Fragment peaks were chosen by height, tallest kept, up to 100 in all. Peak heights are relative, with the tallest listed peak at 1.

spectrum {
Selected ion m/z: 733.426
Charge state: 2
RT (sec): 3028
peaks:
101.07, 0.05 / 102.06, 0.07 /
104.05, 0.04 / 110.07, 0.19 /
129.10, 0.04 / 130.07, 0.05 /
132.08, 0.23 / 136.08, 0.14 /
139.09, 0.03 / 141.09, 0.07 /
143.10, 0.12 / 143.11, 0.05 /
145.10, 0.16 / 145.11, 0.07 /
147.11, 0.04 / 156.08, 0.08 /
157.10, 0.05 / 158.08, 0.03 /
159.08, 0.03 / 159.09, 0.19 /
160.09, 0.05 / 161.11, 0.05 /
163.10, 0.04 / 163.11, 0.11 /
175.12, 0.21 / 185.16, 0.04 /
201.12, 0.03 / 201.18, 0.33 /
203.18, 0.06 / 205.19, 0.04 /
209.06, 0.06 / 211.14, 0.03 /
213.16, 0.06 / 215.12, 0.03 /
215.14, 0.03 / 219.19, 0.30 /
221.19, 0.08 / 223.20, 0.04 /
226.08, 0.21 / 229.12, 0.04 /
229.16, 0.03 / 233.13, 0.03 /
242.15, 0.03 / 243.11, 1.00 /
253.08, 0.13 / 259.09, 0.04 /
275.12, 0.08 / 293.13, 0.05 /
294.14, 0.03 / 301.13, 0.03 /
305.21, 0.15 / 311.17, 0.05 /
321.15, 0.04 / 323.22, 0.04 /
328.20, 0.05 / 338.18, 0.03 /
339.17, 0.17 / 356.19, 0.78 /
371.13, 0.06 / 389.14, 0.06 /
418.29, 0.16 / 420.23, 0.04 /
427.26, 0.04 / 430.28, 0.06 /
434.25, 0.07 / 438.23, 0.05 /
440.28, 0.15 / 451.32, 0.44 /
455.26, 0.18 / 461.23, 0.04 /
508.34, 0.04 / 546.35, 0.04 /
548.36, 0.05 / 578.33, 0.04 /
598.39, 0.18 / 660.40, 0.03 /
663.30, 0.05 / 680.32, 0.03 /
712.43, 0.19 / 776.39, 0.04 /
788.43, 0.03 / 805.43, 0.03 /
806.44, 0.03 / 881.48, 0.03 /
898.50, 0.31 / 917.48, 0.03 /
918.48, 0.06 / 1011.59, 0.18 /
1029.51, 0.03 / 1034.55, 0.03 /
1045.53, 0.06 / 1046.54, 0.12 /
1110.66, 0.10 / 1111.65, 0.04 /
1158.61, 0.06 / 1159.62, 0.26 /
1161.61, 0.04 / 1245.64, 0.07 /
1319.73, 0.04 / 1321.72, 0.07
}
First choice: NQLVIWNFK[iTRAQ8plex], 0.99
Modifications: an iTRAQ 8-plex tag on K9
Theoretical neutral mass: 1464.8396 Da
Matched intensity: 44%
Bond coverage: 7 of 8
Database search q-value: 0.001
Protein match: Putative transducin beta-like protein 2 (C7M84_024951, A0A3R7MNN4)
Position in protein: 214-222
Species: Penaeus vannamei
Observed mass: 1464.837 Da
Order not shown by the fragments: N1-Q2
Assigned peaks:
y1	451.32
y2	598.39
y3	712.43
y4	898.50
y5	1011.59
y6	1110.66
b2	243.11
b3	356.19
b4	455.26
y4-NH3	881.48
b2-NH3	226.08
b3-H2O	338.18
b3-NH3	339.17
b4-NH3	438.23
a3	328.20
a4	427.26
int(LV-CO)	185.16
int(LV)	213.16
int(QL)	242.15
int(WN)	301.13
immonium Q	101.07
immonium W	159.09

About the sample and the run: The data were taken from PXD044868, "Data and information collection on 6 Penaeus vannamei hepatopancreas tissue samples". The sample was taken from Penaeus vannamei. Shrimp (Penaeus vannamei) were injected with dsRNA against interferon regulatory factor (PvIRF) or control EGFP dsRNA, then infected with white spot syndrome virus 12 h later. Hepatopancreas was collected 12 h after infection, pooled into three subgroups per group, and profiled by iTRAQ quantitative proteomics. Sample conditions: material: hepatopancreas; treatment: white spot syndrome virus infection; time: 12 h post infection. Digestion enzyme: trypsin. Spectra were acquired on Q Exactive HF.